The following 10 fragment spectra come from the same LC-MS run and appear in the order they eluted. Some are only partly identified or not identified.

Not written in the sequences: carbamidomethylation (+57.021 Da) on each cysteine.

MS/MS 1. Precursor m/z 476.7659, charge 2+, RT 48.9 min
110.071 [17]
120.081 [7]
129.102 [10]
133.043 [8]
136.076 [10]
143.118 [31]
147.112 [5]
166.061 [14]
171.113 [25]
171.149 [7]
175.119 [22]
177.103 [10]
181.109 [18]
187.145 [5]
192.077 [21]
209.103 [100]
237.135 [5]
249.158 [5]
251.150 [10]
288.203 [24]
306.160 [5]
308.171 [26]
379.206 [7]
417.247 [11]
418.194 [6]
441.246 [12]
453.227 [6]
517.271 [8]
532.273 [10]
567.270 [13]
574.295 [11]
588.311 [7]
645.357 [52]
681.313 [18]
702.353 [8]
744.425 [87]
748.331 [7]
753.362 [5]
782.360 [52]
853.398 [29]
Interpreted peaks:
175.119 → y1
288.203 → y2
417.247 → y3
532.273 → y4
645.357 → y5
744.425 → y6
441.246 → y7²⁺
209.103 → b2
308.171 → b3
181.109 → a2
237.135 → internal HV
110.071 → imm(H)
Matches:
1. AHVLDELR (99%)
Modifications: none
Precursor mass error: +3.6 ppm
Observed mass: 951.517 Da
Likely also present: VATNNFMR, charge 2, m/z 476.73; its peaks: b2 171.113, y2 306.160, y3 453.227, y4 567.270, y5 681.313, y6 782.360, y7 853.398

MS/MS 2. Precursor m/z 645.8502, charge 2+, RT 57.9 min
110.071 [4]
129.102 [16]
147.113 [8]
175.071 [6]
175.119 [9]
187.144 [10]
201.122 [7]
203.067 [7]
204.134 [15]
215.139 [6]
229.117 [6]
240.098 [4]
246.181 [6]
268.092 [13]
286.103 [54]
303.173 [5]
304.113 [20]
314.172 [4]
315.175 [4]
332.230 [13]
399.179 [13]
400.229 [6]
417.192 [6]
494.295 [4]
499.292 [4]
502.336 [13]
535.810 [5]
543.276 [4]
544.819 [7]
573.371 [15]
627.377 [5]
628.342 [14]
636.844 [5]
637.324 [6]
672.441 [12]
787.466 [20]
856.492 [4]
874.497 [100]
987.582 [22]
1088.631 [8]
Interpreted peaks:
147.113 → y1
204.134 → y2
332.230 → y3
502.336 → y5
573.371 → y6
672.441 → y7
787.466 → y8
874.497 → y9
987.582 → y10
494.295 → y10²⁺
1088.631 → y11
544.819 → y11²⁺
203.067 → b2
304.113 → b3
129.102 → y1-H2O
856.492 → y9-H2O
535.810 → y11-H2O²⁺
286.103 → b3-H2O
175.071 → a2
636.844 → precursor-H2O²⁺
187.144 → internal TI-CO
201.122 → internal IS
215.139 → internal TI
Matches:
1. DSTISDVAGLKGK (99%)
Modifications: none
Precursor mass error: +2.4 ppm
Observed mass: 1289.686 Da

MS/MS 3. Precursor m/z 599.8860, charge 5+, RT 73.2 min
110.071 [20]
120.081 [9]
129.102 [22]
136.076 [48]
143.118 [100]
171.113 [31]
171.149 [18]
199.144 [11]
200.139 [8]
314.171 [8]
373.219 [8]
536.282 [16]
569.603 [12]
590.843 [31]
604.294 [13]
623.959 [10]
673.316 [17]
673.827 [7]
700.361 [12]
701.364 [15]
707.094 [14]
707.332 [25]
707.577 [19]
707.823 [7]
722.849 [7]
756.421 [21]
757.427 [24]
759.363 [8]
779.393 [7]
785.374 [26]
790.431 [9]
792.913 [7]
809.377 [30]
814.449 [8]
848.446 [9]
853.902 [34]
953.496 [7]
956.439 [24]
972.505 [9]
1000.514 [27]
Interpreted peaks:
373.219 → y3
536.282 → y4
809.377 → y7
956.439 → y8
171.113 → b2
143.118 → a2
200.139 → a3
110.071 → imm(H)
120.081 → imm(F)
136.076 → imm(Y)
Matches:
1. AVGGEDRNPVRPQFTDHYFTGDYPTR (60%)
Observed mass: 2994.394 Da

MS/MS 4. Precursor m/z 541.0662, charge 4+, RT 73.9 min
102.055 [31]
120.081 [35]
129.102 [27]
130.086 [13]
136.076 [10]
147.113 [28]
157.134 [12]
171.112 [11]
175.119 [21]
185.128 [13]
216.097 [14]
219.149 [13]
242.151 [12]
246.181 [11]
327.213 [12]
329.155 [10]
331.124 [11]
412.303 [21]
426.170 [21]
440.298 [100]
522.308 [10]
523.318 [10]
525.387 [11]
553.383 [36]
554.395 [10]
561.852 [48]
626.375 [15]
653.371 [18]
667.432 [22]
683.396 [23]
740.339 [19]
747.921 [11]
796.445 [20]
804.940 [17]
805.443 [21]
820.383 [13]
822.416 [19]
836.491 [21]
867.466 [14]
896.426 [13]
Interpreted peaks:
147.113 → y1
246.181 → y2
561.852 → y11²⁺
626.375 → y12²⁺
683.396 → y13²⁺
747.921 → y14²⁺
804.940 → y15²⁺
327.213 → b3
440.298 → b4
553.383 → b5
667.432 → b6
129.102 → y1-H2O
130.086 → y1-NH3
412.303 → a4
525.387 → a5
171.112 → internal LG
216.097 → internal GTG
102.055 → imm(E)
805.443 → y15²⁺ isotope
Matches:
1. RLGIINENEPVRGTGPVLVK (90%)
Modifications: none
Precursor mass error: -1.0 ppm
Observed mass: 2160.236 Da

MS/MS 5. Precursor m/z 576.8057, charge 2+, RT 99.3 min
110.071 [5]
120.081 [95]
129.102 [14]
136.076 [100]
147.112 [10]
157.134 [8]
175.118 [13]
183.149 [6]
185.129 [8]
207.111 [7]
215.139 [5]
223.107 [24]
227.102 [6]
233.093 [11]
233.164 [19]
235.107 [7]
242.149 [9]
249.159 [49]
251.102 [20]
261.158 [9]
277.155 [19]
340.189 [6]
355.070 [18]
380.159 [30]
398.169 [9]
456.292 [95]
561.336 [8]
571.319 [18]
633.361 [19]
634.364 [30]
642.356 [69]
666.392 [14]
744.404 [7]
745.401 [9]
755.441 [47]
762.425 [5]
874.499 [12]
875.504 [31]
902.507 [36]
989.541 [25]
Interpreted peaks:
175.118 → y1
456.292 → y4
571.319 → y5
642.356 → y6
755.441 → y7
902.507 → y8
989.541 → y9
251.102 → b2
398.169 → b3
277.155 → y5-H2O²⁺
233.093 → b2-H2O
380.159 → b3-H2O
223.107 → a2
157.134 → internal LA-CO
185.129 → internal LA
207.111 → internal SF-CO
233.164 → internal FL-CO
235.107 → internal SF
261.158 → internal FL
120.081 → imm(F)
136.076 → imm(Y)
Matches:
1. YSFLADPLAR (99%)
Modifications: none
Precursor mass error: -0.6 ppm
Observed mass: 1151.597 Da

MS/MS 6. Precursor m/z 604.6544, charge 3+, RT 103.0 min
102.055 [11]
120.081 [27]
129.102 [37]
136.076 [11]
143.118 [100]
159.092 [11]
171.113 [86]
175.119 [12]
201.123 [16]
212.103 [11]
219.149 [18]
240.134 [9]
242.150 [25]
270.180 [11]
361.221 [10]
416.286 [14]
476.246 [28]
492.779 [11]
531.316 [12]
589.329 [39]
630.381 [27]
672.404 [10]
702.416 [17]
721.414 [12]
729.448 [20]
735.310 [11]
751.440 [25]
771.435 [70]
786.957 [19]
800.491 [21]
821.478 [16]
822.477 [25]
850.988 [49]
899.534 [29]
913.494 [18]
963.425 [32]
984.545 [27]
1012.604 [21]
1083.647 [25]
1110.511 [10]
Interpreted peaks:
175.119 → y1
361.221 → y3
476.246 → y4
589.329 → y5
702.416 → y6
984.545 → y9
492.779 → y9²⁺
171.113 → b2
143.118 → a2
102.055 → imm(E)
Matches:
1. GILSAGAEEPNALIDVSR (90%)
Modifications: none
Precursor mass error: -0.6 ppm
Observed mass: 1810.941 Da
Likely also present: GIVTGIEKDVAVVDVGLK, charge 3, m/z 604.69; its peaks: b3 270.180, y4 416.286, y5 531.316, y6 630.381, y7 729.448, y8 800.491, b9 913.494

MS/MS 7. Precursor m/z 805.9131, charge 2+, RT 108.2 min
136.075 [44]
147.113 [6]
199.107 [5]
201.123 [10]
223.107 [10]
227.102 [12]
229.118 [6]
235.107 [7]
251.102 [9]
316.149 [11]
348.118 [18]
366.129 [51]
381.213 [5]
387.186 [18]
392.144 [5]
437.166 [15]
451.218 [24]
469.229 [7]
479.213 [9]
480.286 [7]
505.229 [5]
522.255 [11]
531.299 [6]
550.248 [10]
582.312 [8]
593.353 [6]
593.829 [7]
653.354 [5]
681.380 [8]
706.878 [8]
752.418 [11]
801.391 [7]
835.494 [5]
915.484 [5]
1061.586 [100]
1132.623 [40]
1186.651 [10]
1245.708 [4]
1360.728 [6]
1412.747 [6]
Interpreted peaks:
147.113 → y1
381.213 → y3
480.286 → y4
835.494 → y7
1061.586 → y9
531.299 → y9²⁺
1132.623 → y10
1245.708 → y11
1360.728 → y12
251.102 → b2
366.129 → b3
479.213 → b4
550.248 → b5
348.118 → b3-H2O
223.107 → a2
451.218 → a4
522.255 → a5
199.107 → internal PE-CO
201.123 → internal DI-CO
227.102 → internal PE
229.118 → internal DI
235.107 → internal AY
316.149 → internal SDI
387.186 → internal SDIA
469.229 → internal PELE
582.312 → internal PELEI
681.380 → internal PELEIV
136.075 → imm(Y)
Matches:
1. YSDIAPELEIVAYK (90%)
Modifications: none
Precursor mass error: -7.6 ppm
Observed mass: 1609.812 Da

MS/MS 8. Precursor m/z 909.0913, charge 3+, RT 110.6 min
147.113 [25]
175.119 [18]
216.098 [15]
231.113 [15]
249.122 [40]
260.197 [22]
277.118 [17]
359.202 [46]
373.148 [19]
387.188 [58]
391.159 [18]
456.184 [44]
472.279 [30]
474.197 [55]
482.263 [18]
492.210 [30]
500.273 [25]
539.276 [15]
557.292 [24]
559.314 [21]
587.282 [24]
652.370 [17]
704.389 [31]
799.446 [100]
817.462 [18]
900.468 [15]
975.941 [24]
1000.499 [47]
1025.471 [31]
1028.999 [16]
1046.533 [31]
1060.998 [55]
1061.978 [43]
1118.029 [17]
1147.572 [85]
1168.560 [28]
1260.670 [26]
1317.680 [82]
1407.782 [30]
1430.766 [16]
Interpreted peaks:
175.119 → y1
359.202 → y3
472.279 → y4
559.314 → y5
975.941 → y18²⁺
1025.471 → y19²⁺
1060.998 → y20²⁺
277.118 → b2
391.159 → b3
492.210 → b4
817.462 → y7-H2O
373.148 → b3-H2O
474.197 → b4-H2O
587.282 → b5-H2O
249.122 → a2
Matches:
1. EFNTIAVDDGIAMGHDGM[Oxidation]LYSLPSR (55%)
2. EFNTIAVDDGIAM[Oxidation]GHDGMLYSLPSR (35%)
The fragments leave the site open.
Observed mass: 2724.252 Da

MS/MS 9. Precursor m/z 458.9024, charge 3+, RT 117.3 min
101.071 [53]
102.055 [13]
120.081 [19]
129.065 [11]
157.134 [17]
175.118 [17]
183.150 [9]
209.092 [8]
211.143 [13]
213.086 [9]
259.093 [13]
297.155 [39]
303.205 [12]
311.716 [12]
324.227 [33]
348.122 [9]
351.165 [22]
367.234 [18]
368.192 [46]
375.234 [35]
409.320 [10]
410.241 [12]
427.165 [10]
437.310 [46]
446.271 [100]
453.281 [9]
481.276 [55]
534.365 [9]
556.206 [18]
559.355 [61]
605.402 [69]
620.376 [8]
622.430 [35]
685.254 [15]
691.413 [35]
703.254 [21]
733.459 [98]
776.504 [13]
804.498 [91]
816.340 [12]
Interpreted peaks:
175.118 → y1
375.234 → y3
446.271 → y4
559.355 → y5
703.254 → b6
816.340 → b7
209.092 → b2-H2O
427.165 → b4-H2O
556.206 → b5-H2O
685.254 → b6-H2O
102.055 → a1
348.122 → internal SME
Matches:
1. EPSMEEILASIR (90%)
Modifications: none
Precursor mass error: -0.5 ppm
Observed mass: 1373.685 Da

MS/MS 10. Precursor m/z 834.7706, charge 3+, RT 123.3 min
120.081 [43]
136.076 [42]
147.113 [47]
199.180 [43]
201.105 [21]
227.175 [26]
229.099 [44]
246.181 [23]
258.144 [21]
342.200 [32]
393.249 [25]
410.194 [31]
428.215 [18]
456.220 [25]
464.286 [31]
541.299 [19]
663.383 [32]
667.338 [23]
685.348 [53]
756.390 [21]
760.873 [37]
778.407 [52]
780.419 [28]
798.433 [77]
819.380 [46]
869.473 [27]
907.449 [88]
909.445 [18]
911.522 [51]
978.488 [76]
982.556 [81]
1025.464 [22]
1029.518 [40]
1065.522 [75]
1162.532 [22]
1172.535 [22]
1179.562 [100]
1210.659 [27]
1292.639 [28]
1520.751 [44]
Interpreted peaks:
147.113 → y1
246.181 → y2
393.249 → y3
464.286 → y4
663.383 → y6
778.407 → y7
907.449 → y8
978.488 → y9
1065.522 → y10
1179.562 → y11
1292.639 → y12
1520.751 → y14
760.873 → y14²⁺
227.175 → b2
342.200 → b3
541.299 → b6
685.348 → b8
798.433 → b9
911.522 → b10
982.556 → b11
1210.659 → b13
1162.532 → y11-NH3
667.338 → b8-H2O
780.419 → b9-H2O
199.180 → a2
201.105 → internal PM-CO
229.099 → internal PM
258.144 → internal SGI
120.081 → imm(F)
Matches:
1. LLDAGASGIIAPMINSAEDAQAFVK (99%)
Modifications: none
Precursor mass error: +2.6 ppm
Observed mass: 2501.290 Da
Likely also present: DRNPDAALGDFIADPLPPMDFGR, charge 3, m/z 834.06; its peaks: y7 819.380, b10 1025.464, y9 1029.518, b11 1172.535

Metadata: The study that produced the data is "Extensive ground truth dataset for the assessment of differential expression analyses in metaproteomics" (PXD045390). The digesting enzyme was trypsin. Fragmentation: HCD; instrument: Orbitrap Exploris 480.